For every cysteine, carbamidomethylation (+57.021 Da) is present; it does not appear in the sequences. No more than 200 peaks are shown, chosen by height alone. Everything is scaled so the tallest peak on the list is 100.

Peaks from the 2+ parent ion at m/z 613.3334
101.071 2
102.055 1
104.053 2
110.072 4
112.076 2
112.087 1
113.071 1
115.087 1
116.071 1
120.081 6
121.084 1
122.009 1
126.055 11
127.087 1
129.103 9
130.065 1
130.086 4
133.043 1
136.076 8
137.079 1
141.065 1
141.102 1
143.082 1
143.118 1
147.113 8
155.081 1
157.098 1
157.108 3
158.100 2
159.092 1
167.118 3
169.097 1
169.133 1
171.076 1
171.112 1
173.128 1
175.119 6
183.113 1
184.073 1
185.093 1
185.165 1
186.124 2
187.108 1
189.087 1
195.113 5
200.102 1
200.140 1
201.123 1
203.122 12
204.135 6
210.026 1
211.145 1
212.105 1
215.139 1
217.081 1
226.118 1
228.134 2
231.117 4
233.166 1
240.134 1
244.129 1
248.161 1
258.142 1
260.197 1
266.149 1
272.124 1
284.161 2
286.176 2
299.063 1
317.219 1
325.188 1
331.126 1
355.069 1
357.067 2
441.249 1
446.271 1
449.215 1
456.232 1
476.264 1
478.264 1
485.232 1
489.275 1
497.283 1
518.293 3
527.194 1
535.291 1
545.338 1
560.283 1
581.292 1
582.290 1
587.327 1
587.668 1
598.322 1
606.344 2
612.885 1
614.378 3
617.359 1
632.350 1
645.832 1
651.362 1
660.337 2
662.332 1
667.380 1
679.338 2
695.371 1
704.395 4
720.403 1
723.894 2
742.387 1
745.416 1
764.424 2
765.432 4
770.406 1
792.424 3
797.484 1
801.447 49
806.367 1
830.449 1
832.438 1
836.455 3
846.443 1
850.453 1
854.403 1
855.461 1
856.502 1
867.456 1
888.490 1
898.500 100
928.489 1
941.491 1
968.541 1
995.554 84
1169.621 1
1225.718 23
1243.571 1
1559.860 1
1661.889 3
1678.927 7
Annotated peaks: 147.113 = y1, 204.135 = y2, 317.219 = y3, 518.293 = y5, 617.359 = y6, 704.395 = y7, 801.447 = y8, 898.500 = y9, 995.554 = y10, 231.117 = b2, 129.103 = y1-H2O, 130.086 = y1-NH3, 186.124 = y2-H2O, 187.108 = y2-NH3, 489.275 = y10-H2O^2+, 203.122 = a2, 143.118 = int. IG-CO, 157.098 = int. PS-CO, 167.118 = int. PP-CO, 171.112 = int. IG, 185.093 = int. PS, 195.113 = int. PP, 200.140 = int. NI-CO, 228.134 = int. NI, 266.149 = int. PSV-H2O, 284.161 = int. PSV, 478.264 = int. PPPSV, 582.290 = int. PPSVSN, 598.322 = int. PSVSNI, 104.053 = immonium M
Ranked matches:
1. MVPPPSVSNIGK | 0.99
Precursor mass error: -1.1 ppm
Matched intensity: 67%
Bonds covered: 9 of 11
Protein: Uncharacterized protein (Tb10.6k15.1450, Q38A76)
Location: 58-69
Organism: Trypanosoma brucei
Observed mass: 1224.652 Da
Stretches of unproven order: M1-V2, S8-N9

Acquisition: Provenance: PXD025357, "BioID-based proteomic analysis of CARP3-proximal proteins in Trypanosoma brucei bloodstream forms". The sample is from Trypanosoma brucei. Sample details: material: cells; time: bloodstream form. Proteolytic enzyme: trypsin. Spectra were acquired on Q Exactive. These are deconvoluted peaks, so an ion of higher charge, the precursor included, can appear at its 1+ m/z.